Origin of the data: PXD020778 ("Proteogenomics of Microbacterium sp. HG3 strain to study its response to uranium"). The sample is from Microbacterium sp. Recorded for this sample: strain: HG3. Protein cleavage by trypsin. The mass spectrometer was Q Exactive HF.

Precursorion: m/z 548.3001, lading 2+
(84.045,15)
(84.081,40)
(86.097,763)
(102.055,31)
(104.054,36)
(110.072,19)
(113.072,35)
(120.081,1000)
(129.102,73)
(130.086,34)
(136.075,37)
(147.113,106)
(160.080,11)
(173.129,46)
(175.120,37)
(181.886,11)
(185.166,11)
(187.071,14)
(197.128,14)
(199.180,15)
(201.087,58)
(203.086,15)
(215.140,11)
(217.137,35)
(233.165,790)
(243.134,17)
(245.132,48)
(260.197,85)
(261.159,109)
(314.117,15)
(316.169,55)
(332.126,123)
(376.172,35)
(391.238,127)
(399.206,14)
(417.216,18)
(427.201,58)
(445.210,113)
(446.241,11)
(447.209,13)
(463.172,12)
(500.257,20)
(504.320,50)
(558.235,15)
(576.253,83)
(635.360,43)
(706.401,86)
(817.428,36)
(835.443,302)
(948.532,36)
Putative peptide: FIEAMIMIK - secure, 99%
Mods: none; Chemical formula: C51H86N10O12S2; Mass error: -1.1 ppm; Backbone bonds with an ion: 8 of 8; Order not shown by the fragments: none
Labelled peaks:
147.113 → y1+
260.197 → y2+
391.238 → y3+
504.320 → y4+
635.360 → y5+
706.401 → y6+
835.443 → y7+
948.532 → y8+
261.159 → b2+
129.102 → y1-H2O+
130.086 → y1-NH3+
817.428 → y7-H2O+
233.165 → a2+
201.087 → int. EA
203.086 → int. AM
215.140 → int. IE-CO
217.137 → int. MI-CO
243.134 → int. IE
245.132 → int. MI
314.117 → int. EAM-H2O
316.169 → int. AMI
332.126 → int. EAM
376.172 → int. MIM
445.210 → int. IEAM
447.209 → int. AMIM
84.045 → imm(E-H2O)
84.081 → imm(K-NH3)
86.097 → imm(L/I)
102.055 → imm(E)
104.054 → imm(M)
120.081 → imm(F)